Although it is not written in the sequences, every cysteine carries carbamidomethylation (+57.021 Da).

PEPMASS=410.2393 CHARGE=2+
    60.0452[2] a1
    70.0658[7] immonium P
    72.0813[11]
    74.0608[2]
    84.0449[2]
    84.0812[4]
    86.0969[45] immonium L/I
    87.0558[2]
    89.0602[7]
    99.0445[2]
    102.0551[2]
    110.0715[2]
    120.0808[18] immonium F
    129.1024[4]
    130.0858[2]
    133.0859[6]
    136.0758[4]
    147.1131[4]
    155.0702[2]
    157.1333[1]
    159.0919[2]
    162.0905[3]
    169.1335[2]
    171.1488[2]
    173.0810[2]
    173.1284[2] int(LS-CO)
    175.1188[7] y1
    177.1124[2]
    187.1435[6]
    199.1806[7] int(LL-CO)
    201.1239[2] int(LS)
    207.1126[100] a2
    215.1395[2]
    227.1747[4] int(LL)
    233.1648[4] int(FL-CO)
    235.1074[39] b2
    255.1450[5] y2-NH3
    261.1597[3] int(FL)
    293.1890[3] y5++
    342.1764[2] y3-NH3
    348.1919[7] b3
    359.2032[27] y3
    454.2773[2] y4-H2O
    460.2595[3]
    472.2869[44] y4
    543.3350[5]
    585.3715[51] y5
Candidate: SFLLSPR 0.95
Modifications: none
Chemical formula: C38H62N10O10
Precursor mass error: -1.2 ppm
Intensity explained: 82%
Bonds covered: 4 of 6
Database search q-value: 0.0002

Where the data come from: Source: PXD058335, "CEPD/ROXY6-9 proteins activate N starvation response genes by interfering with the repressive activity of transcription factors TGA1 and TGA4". Origin (species): Arabidopsis thaliana. Digested with trypsin. MS used: Q Exactive HF. Charge deconvolution was applied to those fragments whose charge was readable.